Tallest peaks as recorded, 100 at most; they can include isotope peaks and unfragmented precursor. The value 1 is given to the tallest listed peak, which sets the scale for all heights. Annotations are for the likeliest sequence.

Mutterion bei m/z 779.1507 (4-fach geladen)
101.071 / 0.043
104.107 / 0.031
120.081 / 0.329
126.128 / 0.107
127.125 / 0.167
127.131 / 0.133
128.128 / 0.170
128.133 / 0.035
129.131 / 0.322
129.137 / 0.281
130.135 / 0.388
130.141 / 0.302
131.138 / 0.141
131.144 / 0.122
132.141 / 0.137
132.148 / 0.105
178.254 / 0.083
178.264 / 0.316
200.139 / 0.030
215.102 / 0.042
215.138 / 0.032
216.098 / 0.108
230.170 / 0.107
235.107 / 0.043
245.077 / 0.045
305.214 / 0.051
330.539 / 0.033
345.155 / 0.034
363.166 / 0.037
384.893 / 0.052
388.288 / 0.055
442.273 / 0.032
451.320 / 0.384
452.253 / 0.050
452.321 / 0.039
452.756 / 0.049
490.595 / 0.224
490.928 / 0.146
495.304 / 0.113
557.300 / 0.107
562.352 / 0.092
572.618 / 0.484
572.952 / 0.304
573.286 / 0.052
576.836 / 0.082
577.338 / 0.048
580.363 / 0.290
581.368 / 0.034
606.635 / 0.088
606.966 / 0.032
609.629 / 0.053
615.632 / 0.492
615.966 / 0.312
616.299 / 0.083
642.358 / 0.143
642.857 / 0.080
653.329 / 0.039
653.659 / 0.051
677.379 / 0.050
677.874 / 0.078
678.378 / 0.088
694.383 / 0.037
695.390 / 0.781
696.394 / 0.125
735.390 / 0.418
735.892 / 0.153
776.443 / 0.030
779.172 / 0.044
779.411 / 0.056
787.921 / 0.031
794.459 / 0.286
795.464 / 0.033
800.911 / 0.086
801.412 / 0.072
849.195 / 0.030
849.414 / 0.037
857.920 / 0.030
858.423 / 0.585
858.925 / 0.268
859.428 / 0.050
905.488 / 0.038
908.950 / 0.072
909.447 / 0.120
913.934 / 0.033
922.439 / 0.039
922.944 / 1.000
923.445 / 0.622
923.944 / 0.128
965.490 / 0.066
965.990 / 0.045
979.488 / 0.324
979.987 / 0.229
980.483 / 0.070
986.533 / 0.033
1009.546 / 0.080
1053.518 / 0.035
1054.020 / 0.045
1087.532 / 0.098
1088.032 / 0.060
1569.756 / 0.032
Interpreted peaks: [(451.320, "y1"), (580.363, "y2"), (695.390, "y3"), (794.459, "y4"), (1009.546, "y6"), (442.273, "b1"), (557.300, "b2"), (495.304, "b3^2"), (330.539, "b3^3"), (576.836, "b4^2"), (384.893, "b4^3"), (642.358, "b5^2"), (677.874, "b6^2"), (452.253, "b6^3"), (735.390, "b7^2"), (490.595, "b7^3"), (800.911, "b8^2"), (858.423, "b9^2"), (572.618, "b9^3"), (922.944, "b10^2"), (615.632, "b10^3"), (979.488, "b11^2"), (653.329, "b11^3"), (562.352, "y2-H2O"), (677.379, "y3-H2O"), (776.443, "y4-H2O"), (905.488, "y5-NH3"), (849.414, "b9-H2O^2"), (913.934, "b10-H2O^2"), (1087.532, "b13-H2O^2"), (215.102, "int VD"), (216.098, "int SQ"), (235.107, "int FS"), (245.077, "int DE"), (345.155, "int FSQ-H2O"), (363.166, "int FSQ"), (101.071, "immonium Q"), (120.081, "immonium F"), (305.214, "cleaved tag"), (126.128, "reporter ion"), (127.125, "reporter ion"), (127.131, "reporter ion"), (128.128, "reporter ion"), (128.133, "reporter ion"), (129.131, "reporter ion"), (129.137, "reporter ion"), (130.135, "reporter ion"), (130.141, "reporter ion"), (131.138, "reporter ion"), (131.144, "reporter ion"), (132.141, "reporter ion"), (132.148, "reporter ion"), (452.321, "y1 isotope"), (490.928, "b7^3 isotope"), (572.952, "b9^3 isotope"), (573.286, "b9^3 2nd isotope"), (577.338, "b4^2 isotope"), (581.368, "y2 isotope"), (615.966, "b10^3 isotope"), (616.299, "b10^3 2nd isotope"), (642.857, "b5^2 isotope"), (653.659, "b11^3 isotope"), (678.378, "b6^2 isotope"), (696.394, "y3 isotope"), (735.892, "b7^2 isotope"), (795.464, "y4 isotope"), (801.412, "b8^2 isotope"), (858.925, "b9^2 isotope"), (859.428, "b9^2 2nd isotope"), (923.445, "b10^2 isotope"), (923.944, "b10^2 2nd isotope"), (979.987, "b11^2 isotope"), (980.483, "b11^2 2nd isotope"), (1088.032, "b13-H2O^2 isotope")]
Match: (tmtpro)-HDK(tmtpro)YMADMDELFSQVDEK(tmtpro)
Confidence: high, 99%
Also possible: nothing close
Modified residues: a TMTpro tag on the N-terminus, a TMTpro tag on K3 and a TMTpro tag on K18
Calculated monoisotopic mass: 3112.5667 Da
Precursor error: +2.2 ppm
Bonds covered: 16 of 17
Protein: E3 ubiquitin-protein ligase CHIP (Stub1, Q9WUD1)
Organism: Mus musculus

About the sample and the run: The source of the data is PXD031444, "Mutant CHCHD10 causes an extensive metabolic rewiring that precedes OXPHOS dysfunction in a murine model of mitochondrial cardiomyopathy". Biological source: Mus musculus. Experimental condition: material: heart. Digestion protease: trypsin. Tandem mass spectra were obtained on Orbitrap Fusion Lumos by means of HCD fragmentation.